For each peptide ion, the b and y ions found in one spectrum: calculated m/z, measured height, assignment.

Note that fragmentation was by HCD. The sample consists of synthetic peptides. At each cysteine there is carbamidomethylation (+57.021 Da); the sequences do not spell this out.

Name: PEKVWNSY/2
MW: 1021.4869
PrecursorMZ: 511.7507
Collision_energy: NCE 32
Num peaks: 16
182.08 100 y1
227.10 39 b2
269.11 79 y2
320.68 4 b5^2+
355.20 46 b3
377.70 8 b6^2+
383.16 9 y3
398.70 37 y6^2+
421.21 24 b7^2+
454.27 47 b4
569.24 6 y4
640.35 26 b5
754.39 20 b6
796.40 31 y6
841.42 13 b7
925.44 30 y7

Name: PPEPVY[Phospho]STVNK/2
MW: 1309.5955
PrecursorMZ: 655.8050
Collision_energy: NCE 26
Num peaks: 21
147.11 25 y1
195.11 8 b2
261.16 64 y2
324.16 45 b3
360.22 7 y3
445.70 3 y7^2+
461.27 3 y4
494.23 27 y8^2+
520.28 7 b5
548.30 7 y5
558.75 4 y9^2+
607.28 100 y10^2+
763.31 8 b6
850.34 6 b7
890.40 4 y7
951.39 16 b8
987.45 64 y8
1050.45 44 b9
1116.50 8 y9
1164.50 24 b10
1213.55 11 y10

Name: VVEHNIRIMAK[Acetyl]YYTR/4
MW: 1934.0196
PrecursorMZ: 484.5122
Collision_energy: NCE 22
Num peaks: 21
175.12 3 y1
199.14 5 b2
220.12 8 y3^2+
276.17 23 y2
301.65 11 y4^2+
386.70 4 y5^2+
439.23 75 y3
445.25 20 b11^3+
465.25 2 b4
481.28 4 b8^2+
499.61 2 b12^3+
536.62 6 y12^3+
546.80 7 b9^2+
579.63 24 y13^3+
582.32 22 b10^2+
602.29 68 y4
612.66 34 y14^3+
622.33 2 y9^2+
667.37 100 b11^2+
735.90 6 y11^2+
748.91 14 b12^2+

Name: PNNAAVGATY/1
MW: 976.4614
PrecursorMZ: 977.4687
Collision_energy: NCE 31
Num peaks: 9
212.10 31 b2
283.13 6 y2
326.15 69 b3
397.18 77 b4
468.22 100 b5
567.29 26 b6
624.31 5 b7
695.35 8 b8
796.39 8 b9

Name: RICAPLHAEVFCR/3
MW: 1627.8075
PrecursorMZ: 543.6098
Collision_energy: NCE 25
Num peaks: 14
175.12 4 y1
299.66 8 b5^2+
424.73 100 b7^2+
459.72 68 y7^2+
460.25 52 b8^2+
482.22 16 y3
501.26 16 b4
524.77 44 b9^2+
574.31 20 b10^2+
581.29 24 y4
710.33 48 y5
711.40 84 b6
781.37 84 y6
918.43 8 y7

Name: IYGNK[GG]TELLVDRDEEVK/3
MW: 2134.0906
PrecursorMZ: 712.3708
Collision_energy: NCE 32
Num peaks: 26
147.11 27 y1
246.18 31 y2
277.15 23 b2
334.18 3 b3
375.22 3 y3
388.20 4 y6^2+
504.27 10 y4
551.79 3 y9^2+
608.33 8 y10^2+
619.29 3 y5
672.85 9 y11^2+
690.36 6 b5
723.38 34 y12^2+
775.39 14 y6
844.45 22 y13^2+
890.42 12 y7
901.47 19 y14^2+
920.45 6 b7
929.98 100 y15^2+
989.49 20 y8
1011.51 37 y16^2+
1033.53 6 b8
1102.57 16 y9
1215.66 12 y10
1344.70 12 y11
1445.75 12 y12

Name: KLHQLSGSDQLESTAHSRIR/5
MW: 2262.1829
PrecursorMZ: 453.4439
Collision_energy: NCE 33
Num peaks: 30
127.09 2 b3^3+
175.12 25 y1
242.19 3 b2
254.16 1 b4^2+
266.17 1 y4^2+
288.20 3 y2
309.84 1 y8^3+
310.70 2 b5^2+
334.70 9 y5^2+
354.21 4 b6^2+
370.22 14 y6^2+
379.25 8 b3
382.72 6 b7^2+
420.74 16 y7^2+
426.24 12 b8^2+
464.26 100 y8^2+
475.24 8 b13^3+
483.75 41 b9^2+
507.30 4 b4
528.78 86 y9^2+
531.34 3 y4
547.78 16 b10^2+
585.32 18 y10^2+
620.39 5 b5
668.40 2 y5
707.42 2 b6
764.44 1 b7
851.47 2 b8
966.50 4 b9
1094.56 1 b10

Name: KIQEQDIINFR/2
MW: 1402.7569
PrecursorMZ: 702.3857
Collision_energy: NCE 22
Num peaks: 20
175.12 19 y1
242.19 22 b2
322.19 19 y2
370.24 23 b3
436.23 44 y3
499.29 33 b4
549.31 38 y4
581.80 44 y9^2+
638.34 48 y10^2+
662.40 80 y5
742.37 72 b6
777.43 38 y6
855.46 17 b7
905.48 62 y7
968.54 27 b8
1034.53 71 y8
1082.58 11 b9
1162.59 100 y9
1229.65 10 b10
1275.67 55 y10

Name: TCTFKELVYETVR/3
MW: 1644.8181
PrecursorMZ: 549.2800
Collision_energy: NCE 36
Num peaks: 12
175.12 45 y1
262.09 21 b2
363.13 10 b3
375.24 30 y3
504.28 53 y4
638.30 7 b5
667.34 100 y5
766.41 29 y6
767.34 15 b6
879.49 17 y7
1008.54 24 y8
1136.63 9 y9

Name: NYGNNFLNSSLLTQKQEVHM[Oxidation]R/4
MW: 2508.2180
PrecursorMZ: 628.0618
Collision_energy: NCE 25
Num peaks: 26
278.11 29 b2
391.53 2 y9^3+
429.23 2 y10^3+
459.21 2 y3
472.24 2 y7^2+
524.94 8 y13^3+
536.27 6 y8^2+
562.96 16 y14^3+
563.22 8 b5
586.80 22 y9^2+
600.65 8 y15^3+
643.34 33 y10^2+
649.68 10 y16^3+
687.69 10 y17^3+
699.88 24 y11^2+
710.29 16 b6
725.70 6 y18^3+
743.40 24 y12^2+
744.71 57 y19^3+
786.91 43 y13^2+
799.07 6 y20^3+
815.38 6 y6
843.93 100 y14^2+
900.48 63 y15^2+
974.01 16 y16^2+
1031.03 4 y17^2+

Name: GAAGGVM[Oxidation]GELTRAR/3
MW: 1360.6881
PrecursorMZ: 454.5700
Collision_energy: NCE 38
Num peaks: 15
129.07 100 b2
175.12 45 y1
200.10 16 b3
201.63 3 y3^2+
246.16 13 y2
308.70 21 y5^2+
401.73 71 y7^2+
475.25 61 y8^2+
503.30 5 y4
524.78 11 y9^2+
553.29 18 y10^2+
581.80 50 y11^2+
616.39 8 y5
617.32 24 y12^2+
802.45 21 y7

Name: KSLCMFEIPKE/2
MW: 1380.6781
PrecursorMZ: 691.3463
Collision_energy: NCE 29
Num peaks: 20
148.06 3 y1
216.13 4 b2
276.16 20 y2
329.22 3 b3
373.21 100 y3
448.70 2 b7^2+
486.29 10 y4
489.25 2 b4
505.25 1 b8^2+
615.33 2 y5
620.29 5 b5
762.40 4 y6
767.36 6 b6
893.44 4 y7
896.40 27 b7
1009.48 64 b8
1053.47 5 y8
1106.54 2 b9
1166.56 5 y9
1253.59 9 y10